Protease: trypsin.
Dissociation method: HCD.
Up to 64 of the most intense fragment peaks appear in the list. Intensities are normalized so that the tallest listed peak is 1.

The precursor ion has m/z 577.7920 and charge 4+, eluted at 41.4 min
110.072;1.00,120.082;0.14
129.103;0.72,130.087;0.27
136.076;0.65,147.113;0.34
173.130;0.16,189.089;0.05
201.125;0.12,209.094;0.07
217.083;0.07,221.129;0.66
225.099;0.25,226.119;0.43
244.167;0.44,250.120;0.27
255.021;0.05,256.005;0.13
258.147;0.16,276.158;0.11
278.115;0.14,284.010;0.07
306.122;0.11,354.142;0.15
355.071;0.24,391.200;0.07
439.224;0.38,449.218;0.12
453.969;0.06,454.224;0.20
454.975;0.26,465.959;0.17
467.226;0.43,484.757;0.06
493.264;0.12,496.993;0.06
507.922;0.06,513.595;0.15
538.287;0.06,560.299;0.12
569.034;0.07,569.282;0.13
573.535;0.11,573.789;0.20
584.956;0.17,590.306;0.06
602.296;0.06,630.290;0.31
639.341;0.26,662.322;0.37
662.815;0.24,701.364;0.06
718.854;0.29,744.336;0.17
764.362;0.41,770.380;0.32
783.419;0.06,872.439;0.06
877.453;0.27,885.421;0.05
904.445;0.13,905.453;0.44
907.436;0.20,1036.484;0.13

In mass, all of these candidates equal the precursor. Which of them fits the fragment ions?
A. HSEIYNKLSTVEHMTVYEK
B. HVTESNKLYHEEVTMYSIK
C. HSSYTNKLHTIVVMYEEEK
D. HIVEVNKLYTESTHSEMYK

Answer: A
b and y ion matches: 20 for A, 3 for B, 3 for C and 1 for D.

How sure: 99%
Fragment ions:
147.113 → y1
276.158 → y2
439.224 → y3
538.287 → y4
639.341 → y5
770.380 → y6
907.436 → y7
454.224 → y7^2
1036.484 → y8
662.322 → y11^2
718.854 → y12^2
560.299 → y14^3
225.099 → b2
354.142 → b3
467.226 → b4
630.290 → b5
744.336 → b6
872.439 → b7
493.264 → b8^2
701.364 → b12^2
513.595 → b13^3
129.103 → y1-H2O
130.087 → y1-NH3
258.147 → y2-H2O
449.218 → b4-H2O
484.757 → b8-NH3^2
602.296 → a5
573.535 → precursor-NH3^4
173.130 → internal-LS-CO
189.089 → internal-ST
201.125 → internal-LS
217.083 → internal-SE
250.120 → internal-YN-CO
278.115 → internal-YN
391.200 → internal-IYN
110.072 → immonium H
136.076 → immonium Y
573.789 → precursor-NH3^4+i